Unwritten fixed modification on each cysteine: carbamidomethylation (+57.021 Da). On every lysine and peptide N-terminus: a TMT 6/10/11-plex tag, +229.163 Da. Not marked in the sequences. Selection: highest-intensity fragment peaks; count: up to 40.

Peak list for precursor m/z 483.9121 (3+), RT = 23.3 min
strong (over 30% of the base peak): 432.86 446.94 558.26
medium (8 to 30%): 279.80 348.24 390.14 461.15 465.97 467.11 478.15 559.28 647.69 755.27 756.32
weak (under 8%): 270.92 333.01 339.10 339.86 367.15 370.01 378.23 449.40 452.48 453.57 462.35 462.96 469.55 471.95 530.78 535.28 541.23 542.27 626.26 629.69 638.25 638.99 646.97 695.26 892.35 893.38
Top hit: HVCEHPATNR (99%)
Theoretical neutral mass: 1448.7146 Da
Explained intensity: 68%
Backbone bonds with an ion: 7 of 9
Neutral mass: 1448.714 Da
Ions assigned:
y5 558.26
b5²⁺ 446.94
y5 13C 559.28
b4 755.27
y5²⁺ 279.80
prec-H2O³⁺ 478.15
y3 390.14
y4 461.15
b4 13C 756.32
y6²⁺ 348.24
b4²⁺ 378.23
y9²⁺ 542.27
b5 892.35
b3 626.26
y6 695.26
b1 367.15
b9²⁺ 638.25
b5 13C 893.38
y5-NH3 541.23
b7²⁺ 530.78

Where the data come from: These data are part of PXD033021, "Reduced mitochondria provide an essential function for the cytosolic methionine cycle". organism=Paratrimastix pyriformis. enzyme=trypsin. Acquisition: CID on Orbitrap Fusion. Fragment masses are of low resolution, good to about 0.5 m/z.